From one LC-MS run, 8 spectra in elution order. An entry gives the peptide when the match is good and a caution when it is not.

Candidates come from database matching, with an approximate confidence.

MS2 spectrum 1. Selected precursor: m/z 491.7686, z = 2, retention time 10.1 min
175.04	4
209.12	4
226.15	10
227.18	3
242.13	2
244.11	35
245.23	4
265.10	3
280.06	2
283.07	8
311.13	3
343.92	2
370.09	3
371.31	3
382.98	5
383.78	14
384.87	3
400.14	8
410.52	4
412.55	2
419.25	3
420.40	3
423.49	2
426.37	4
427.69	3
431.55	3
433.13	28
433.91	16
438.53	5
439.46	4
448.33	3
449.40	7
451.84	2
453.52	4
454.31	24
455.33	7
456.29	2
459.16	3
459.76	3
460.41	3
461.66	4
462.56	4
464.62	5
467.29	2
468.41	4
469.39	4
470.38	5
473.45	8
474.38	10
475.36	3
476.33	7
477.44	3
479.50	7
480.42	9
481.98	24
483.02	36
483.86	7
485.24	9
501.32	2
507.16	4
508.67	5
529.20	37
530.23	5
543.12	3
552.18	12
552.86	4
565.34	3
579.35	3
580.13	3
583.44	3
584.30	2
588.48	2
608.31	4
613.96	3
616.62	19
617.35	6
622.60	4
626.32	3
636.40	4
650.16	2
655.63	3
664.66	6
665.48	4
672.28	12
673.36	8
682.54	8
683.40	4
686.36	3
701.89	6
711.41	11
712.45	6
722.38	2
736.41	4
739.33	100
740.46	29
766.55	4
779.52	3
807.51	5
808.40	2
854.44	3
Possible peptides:
1) RNQ(+0.98)EPLPK	tentative, 55%
2) RN(+0.98)QEPLPK	tentative, 45%
These differ only in where the modification sits.
Matched peaks for the first candidate: 244.11 [y2]; 454.31 [y4]; 400.14 [b3]; 529.20 [b4]; 626.32 [b5]; 739.33 [b6]; 226.15 [y2-H2O]; 565.34 [y5-H2O]; 483.02 [precursor-H2O²⁺]; 455.33 [y4 13C]; 530.23 [b4 13C]; 740.46 [b6 13C]

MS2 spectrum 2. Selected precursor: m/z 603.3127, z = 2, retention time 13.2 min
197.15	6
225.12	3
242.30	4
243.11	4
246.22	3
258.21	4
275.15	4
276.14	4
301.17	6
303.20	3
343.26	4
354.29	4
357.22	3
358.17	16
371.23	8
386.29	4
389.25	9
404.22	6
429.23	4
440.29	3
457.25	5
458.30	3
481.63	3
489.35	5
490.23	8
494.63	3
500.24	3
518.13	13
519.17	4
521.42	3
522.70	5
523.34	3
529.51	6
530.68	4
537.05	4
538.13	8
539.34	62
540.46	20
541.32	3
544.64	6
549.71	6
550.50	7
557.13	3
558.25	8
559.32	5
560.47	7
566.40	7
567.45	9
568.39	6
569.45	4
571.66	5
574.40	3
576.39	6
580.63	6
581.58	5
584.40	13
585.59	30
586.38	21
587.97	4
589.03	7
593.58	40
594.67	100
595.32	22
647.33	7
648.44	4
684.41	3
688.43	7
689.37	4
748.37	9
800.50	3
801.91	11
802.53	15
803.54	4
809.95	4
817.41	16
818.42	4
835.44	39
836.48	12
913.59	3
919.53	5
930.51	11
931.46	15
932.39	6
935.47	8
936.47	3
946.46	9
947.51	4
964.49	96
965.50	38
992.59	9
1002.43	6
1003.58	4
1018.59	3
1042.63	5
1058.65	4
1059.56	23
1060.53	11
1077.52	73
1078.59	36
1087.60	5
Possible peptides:
1) KIESTQ(+0.98)ELEK	confident, 99%
Precursor error: -6.5 ppm | Explained intensity: 53%
Matched peaks: 276.14 [y2]; 389.25 [y3]; 647.33 [y5]; 748.37 [y6]; 835.44 [y7]; 964.49 [y8]; 1077.52 [y9]; 539.34 [y9²⁺]; 242.30 [b2]; 371.23 [b3]; 458.30 [b4]; 688.43 [b6]; 817.41 [b7]; 930.51 [b8]; 1059.56 [b9]; 258.21 [y2-H2O]; 946.46 [y8-H2O]; 225.12 [b2-NH3]; 354.29 [b3-NH3]; 440.29 [b4-H2O]; 343.26 [a3]; 594.67 [precursor-H2O²⁺]; 689.37 [b6 13C]; 836.48 [y7 13C]; 965.50 [y8 13C]; 1078.59 [y9 13C]

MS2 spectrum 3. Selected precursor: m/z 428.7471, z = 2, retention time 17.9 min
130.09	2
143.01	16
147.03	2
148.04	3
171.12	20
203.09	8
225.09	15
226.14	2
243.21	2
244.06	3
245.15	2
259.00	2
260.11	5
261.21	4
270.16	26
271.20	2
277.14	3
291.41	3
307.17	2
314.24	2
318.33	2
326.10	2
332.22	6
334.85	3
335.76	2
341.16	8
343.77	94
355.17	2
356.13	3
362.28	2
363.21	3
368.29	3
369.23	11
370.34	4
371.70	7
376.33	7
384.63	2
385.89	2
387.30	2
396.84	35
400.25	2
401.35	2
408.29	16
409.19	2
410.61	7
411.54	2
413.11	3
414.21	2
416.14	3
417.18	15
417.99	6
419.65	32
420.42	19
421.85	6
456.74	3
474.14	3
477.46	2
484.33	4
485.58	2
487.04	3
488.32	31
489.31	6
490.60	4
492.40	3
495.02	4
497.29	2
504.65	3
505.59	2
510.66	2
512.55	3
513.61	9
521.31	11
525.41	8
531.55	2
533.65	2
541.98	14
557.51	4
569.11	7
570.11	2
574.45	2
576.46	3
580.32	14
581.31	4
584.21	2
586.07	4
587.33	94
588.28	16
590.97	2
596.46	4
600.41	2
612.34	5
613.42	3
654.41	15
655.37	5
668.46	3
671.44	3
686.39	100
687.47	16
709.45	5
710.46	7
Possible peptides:
1) GIVVREPS	confident, 99%
Precursor error: -2.1 ppm | Explained intensity: 57%
Matched peaks: 203.09 [y2]; 332.22 [y3]; 488.32 [y4]; 587.33 [y5]; 686.39 [y6]; 343.77 [y6²⁺]; 171.12 [b2]; 270.16 [b3]; 369.23 [b4]; 525.41 [b5]; 654.41 [b6]; 143.01 [a2]; 419.65 [precursor-H2O²⁺]; 489.31 [y4 13C]; 588.28 [y5 13C]; 655.37 [b6 13C]; 687.47 [y6 13C]

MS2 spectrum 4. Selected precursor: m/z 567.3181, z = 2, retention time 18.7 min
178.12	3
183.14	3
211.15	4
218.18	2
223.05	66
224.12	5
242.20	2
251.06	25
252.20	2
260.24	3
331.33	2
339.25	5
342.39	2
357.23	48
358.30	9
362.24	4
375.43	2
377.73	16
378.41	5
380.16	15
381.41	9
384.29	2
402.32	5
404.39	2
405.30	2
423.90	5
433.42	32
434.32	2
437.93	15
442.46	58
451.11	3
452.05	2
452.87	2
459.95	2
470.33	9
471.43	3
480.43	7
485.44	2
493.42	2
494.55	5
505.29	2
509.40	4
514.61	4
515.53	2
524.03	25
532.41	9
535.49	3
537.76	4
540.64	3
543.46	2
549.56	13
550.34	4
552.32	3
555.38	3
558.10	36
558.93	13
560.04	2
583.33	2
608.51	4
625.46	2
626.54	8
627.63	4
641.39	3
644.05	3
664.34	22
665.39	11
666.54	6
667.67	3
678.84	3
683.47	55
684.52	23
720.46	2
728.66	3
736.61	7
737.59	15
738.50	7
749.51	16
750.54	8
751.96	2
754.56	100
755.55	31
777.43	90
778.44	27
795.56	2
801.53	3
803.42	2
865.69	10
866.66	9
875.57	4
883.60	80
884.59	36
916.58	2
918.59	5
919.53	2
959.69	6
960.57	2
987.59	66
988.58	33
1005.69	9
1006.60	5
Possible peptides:
1) SYEAGRIPLK	confident, 99%
Precursor error: -2.1 ppm | Explained intensity: 75%
Matched peaks: 260.24 [y2]; 357.23 [y3]; 470.33 [y4]; 626.54 [y5]; 683.47 [y6]; 754.56 [y7]; 377.73 [y7²⁺]; 883.60 [y8]; 442.46 [y8²⁺]; 524.03 [y9²⁺]; 251.06 [b2]; 380.16 [b3]; 664.34 [b6]; 777.43 [b7]; 437.93 [b8²⁺]; 987.59 [b9]; 339.25 [y3-H2O]; 737.59 [y7-NH3]; 362.24 [b3-H2O]; 223.05 [a2]; 558.10 [precursor-H2O²⁺]; 358.30 [y3 13C]; 471.43 [y4 13C]; 627.63 [y5 13C]; 665.39 [b6 13C]; 684.52 [y6 13C]; 738.50 [y7-NH3 13C]; 755.55 [y7 13C]; 778.44 [b7 13C]; 884.59 [y8 13C]; 988.58 [b9 13C]

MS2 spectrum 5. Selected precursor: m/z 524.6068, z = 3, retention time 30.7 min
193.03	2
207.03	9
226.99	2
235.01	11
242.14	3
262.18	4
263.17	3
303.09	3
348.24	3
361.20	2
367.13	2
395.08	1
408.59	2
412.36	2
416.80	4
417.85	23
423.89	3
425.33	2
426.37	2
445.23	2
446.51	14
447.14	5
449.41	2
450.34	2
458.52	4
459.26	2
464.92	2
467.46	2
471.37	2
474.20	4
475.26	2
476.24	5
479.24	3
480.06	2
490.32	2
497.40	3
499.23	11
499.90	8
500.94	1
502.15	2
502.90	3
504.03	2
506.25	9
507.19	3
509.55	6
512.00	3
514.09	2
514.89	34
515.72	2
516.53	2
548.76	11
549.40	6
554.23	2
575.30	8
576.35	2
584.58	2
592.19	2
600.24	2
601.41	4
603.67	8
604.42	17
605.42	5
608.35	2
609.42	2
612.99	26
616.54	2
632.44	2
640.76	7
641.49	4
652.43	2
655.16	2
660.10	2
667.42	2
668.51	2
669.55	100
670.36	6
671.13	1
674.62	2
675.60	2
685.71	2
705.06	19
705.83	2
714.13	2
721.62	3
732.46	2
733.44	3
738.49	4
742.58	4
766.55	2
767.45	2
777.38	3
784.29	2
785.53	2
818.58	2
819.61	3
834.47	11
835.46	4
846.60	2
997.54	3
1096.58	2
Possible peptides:
1) YALQVYPEEFK(+57.02)K	tentative, 45%
2) YALQVYPEE(+57.02)FKK	doubtful, 20%
These differ only in where the modification sits.
Matched peaks for the first candidate: 479.24 [y3]; 608.35 [y4]; 834.47 [y6]; 417.85 [y6²⁺]; 997.54 [y7]; 499.23 [y7²⁺]; 1096.58 [y8]; 548.76 [y8²⁺]; 612.99 [y9²⁺]; 669.55 [y10²⁺]; 446.51 [y10³⁺]; 705.06 [y11²⁺]; 235.01 [b2]; 348.24 [b3]; 476.24 [b4]; 575.30 [b5]; 738.49 [b6]; 207.03 [a2]; 576.35 [b5 13C]

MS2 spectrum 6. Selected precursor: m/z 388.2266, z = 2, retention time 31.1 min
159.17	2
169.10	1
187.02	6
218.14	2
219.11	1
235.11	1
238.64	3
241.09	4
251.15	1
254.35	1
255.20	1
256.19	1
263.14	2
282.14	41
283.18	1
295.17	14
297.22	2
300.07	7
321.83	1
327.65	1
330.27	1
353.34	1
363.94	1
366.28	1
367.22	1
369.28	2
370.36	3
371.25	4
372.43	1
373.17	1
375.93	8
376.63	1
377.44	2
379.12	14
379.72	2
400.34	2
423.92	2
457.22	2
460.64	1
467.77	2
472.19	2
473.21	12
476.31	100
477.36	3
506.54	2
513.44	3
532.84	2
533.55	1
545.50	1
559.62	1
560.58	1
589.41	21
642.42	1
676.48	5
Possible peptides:
1) VSIPGFR	confident, 99%
Precursor error: -0.2 ppm | Explained intensity: 67%
Matched peaks: 476.31 [y4]; 238.64 [y4²⁺]; 589.41 [y5]; 295.17 [y5²⁺]; 676.48 [y6]; 187.02 [b2]; 300.07 [b3]; 282.14 [b3-H2O]; 369.28 [a4]; 477.36 [y4 13C]

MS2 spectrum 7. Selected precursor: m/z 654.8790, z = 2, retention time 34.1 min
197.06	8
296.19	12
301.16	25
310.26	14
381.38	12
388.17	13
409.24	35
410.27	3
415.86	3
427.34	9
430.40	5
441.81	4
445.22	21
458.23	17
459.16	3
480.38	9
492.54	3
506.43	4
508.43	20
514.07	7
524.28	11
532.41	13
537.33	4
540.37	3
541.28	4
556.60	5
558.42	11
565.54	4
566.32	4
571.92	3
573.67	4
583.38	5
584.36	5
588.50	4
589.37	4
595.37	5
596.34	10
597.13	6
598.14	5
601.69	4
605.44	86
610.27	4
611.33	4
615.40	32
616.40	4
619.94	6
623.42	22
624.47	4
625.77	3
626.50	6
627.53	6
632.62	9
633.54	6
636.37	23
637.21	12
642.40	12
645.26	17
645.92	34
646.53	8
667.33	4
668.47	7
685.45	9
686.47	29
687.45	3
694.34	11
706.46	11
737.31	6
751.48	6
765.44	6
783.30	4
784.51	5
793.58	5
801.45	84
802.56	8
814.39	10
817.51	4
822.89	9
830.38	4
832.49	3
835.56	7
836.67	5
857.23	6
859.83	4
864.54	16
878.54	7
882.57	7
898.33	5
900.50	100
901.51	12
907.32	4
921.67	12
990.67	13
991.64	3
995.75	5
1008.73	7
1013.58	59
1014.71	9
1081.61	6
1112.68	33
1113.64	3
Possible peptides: unidentified

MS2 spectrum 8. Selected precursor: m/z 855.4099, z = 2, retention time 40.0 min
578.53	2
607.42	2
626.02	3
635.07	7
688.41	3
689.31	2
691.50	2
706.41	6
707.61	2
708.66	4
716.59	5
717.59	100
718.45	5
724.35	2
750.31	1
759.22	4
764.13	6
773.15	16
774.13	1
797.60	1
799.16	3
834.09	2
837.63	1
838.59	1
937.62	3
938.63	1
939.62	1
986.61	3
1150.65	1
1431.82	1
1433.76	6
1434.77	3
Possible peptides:
1) IYPGENVGRGGDDTLF	fairly confident, 90%
Precursor error: -0.2 ppm | Explained intensity: 74%
Matched peaks: 724.35 [y7]; 937.62 [y9]; 1433.76 [y14]; 717.59 [y14²⁺]; 799.16 [y15²⁺]; 986.61 [b9]; 1431.82 [b14]; 716.59 [b14²⁺]; 773.15 [b15²⁺]; 706.41 [y7-H2O]; 938.63 [y9 13C]; 1434.77 [y14 13C]

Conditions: The sample was taken from Bacillus subtilis subsp. subtilis str. 168. The sample: strain: 168 trp+; material: cells (intracellular proteins); extract: Lys-C digest; method: LTQ Orbitrap Elite, CID. Fragmentation mode: CID. Low-resolution MS/MS; allow 0.5 m/z on fragment masses.